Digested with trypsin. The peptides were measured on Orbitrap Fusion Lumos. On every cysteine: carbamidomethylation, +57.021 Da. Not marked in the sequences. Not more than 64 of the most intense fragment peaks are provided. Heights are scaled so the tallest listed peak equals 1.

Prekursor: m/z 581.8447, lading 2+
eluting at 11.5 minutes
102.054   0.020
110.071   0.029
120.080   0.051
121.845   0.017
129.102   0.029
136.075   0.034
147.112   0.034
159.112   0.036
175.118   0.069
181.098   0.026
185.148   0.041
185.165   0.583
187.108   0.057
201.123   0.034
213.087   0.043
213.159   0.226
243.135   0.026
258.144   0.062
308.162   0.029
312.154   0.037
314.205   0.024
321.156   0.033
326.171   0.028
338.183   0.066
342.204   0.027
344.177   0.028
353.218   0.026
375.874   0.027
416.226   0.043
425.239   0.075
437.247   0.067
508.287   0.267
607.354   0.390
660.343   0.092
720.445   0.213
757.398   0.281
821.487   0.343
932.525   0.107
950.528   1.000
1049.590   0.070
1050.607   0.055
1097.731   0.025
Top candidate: LVETLVAVYR [99%]
Modifications: none
Elemental formula: C54H91N13O15
Explained intensity: 76%
Order not shown by the fragments: none
Interpreted peaks: E immonium at 102.054, Y immonium at 136.075, y1 at 175.118, a2 at 185.165, b2 at 213.159, a3 at 314.205, y2-NH3 at 321.156, y2 at 338.183, b3 at 342.204, b4-H2O at 425.239, y3 at 437.247, y4 at 508.287, y5 at 607.354, y6 at 720.445, y7 at 821.487, y8-H2O at 932.525, y8 at 950.528, y9 at 1049.590